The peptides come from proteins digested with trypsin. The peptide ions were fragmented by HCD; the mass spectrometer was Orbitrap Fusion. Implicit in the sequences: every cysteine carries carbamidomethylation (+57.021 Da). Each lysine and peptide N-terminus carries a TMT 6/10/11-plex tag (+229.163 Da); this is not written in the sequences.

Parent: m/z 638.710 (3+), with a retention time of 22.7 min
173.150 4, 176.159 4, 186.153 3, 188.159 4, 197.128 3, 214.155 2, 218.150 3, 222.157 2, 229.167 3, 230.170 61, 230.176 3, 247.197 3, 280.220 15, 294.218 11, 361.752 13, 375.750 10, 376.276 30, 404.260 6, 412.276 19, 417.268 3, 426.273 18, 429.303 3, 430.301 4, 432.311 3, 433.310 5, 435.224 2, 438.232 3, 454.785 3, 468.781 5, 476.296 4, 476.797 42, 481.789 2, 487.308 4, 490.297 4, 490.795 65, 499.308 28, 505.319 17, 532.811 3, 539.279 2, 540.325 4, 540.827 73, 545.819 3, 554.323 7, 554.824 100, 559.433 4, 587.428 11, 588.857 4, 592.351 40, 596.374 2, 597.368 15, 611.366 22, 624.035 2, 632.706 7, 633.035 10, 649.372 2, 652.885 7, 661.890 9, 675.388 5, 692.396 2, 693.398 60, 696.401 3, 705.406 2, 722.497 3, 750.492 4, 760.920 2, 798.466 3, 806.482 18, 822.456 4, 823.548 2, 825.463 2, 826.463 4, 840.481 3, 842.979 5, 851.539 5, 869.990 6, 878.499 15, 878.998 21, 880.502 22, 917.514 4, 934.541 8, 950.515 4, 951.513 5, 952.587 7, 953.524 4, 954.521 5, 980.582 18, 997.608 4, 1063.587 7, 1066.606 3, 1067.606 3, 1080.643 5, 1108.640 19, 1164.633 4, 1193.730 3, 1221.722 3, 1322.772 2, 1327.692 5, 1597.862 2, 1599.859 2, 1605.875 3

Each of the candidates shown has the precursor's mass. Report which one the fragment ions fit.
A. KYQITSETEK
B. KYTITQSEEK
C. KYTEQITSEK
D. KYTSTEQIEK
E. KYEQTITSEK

Option C.

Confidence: 99%
Peak annotations:
m/z 230.170: tag ion
m/z 294.218: b1++
m/z 375.750: b2++
m/z 376.276: y1+
m/z 417.268: b3-H2O++
m/z 426.273: b3++
m/z 481.789: b4-H2O++
m/z 487.308: y2-H2O+
m/z 490.795: b4++
m/z 505.319: y2+
m/z 545.819: b5-H2O++
m/z 554.824: b5++
m/z 559.433: a1+
m/z 587.428: b1+
m/z 592.351: y3+
m/z 611.366: b6++
m/z 632.706: parent-H2O+++
m/z 633.035: parent-NH3+++
m/z 652.885: b7-H2O++
m/z 661.890: b7++
m/z 675.388: y4-H2O+
m/z 693.398: y4+
m/z 696.401: b8-H2O++
m/z 705.406: b8++
m/z 722.497: a2+
m/z 750.492: b2+
m/z 760.920: b9-H2O++
m/z 806.482: y5+
m/z 823.548: a3+
m/z 851.539: b3+
m/z 917.514: y6-NH3+
m/z 934.541: y6+
m/z 952.587: a4+
m/z 980.582: b4+
m/z 1063.587: y7+
m/z 1080.643: a5+
m/z 1108.640: b5+
m/z 1164.633: y8+
m/z 1193.730: a6+
m/z 1221.722: b6+
m/z 1322.772: b7+
m/z 1327.692: y9+